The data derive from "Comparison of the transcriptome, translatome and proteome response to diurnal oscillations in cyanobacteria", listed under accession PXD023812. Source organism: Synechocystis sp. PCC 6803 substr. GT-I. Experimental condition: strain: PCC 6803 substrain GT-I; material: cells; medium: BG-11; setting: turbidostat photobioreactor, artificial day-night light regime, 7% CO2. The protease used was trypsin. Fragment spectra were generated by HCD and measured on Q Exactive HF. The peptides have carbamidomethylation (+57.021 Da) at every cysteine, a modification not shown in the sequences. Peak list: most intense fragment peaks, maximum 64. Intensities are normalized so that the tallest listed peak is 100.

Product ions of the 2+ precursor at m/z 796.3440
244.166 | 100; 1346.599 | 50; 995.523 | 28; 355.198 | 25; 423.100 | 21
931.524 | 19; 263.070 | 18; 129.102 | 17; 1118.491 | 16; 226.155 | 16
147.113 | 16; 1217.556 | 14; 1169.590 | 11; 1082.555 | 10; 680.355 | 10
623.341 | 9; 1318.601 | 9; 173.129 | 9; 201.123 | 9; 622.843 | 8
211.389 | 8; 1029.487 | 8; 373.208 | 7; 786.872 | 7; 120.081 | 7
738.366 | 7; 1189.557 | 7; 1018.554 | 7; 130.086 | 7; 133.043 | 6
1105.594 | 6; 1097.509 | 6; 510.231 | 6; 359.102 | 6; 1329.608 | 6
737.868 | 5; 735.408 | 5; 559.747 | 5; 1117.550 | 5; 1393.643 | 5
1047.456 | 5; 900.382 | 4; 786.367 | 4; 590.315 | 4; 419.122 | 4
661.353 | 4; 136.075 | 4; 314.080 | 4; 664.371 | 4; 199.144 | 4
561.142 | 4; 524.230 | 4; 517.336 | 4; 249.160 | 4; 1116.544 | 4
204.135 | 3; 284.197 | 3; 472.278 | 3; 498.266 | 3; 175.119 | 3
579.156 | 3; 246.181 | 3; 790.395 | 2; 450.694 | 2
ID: M(+15.99)DCSSPYAM(+15.99)ASLVK, probability 0.99
Modified residues: oxidation on M1 and oxidation on M9; Theoretical neutral mass: 1590.6728 Da; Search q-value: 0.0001; Order taken from the database: M1-D2, P6-Y7, A10-L12
Peaks accounted for: y9 at 995.523, b3 at 423.100, y9-CH4SO at 931.524, b2 at 263.070, y1-H2O at 129.102, y1 at 147.113, y11 at 1169.590, y10 at 1082.555, y10-CH4SO at 1018.554, y1-NH3 at 130.086, imm C(cam) at 133.043, y11-CH4SO at 1105.594, b3-CH4SO at 359.102, y12 at 1329.608, y7 at 735.408, imm Y at 136.075, y6 at 664.371, y5 at 517.336, y9²⁺ at 498.266, b5-H2O at 579.156, y2 at 246.181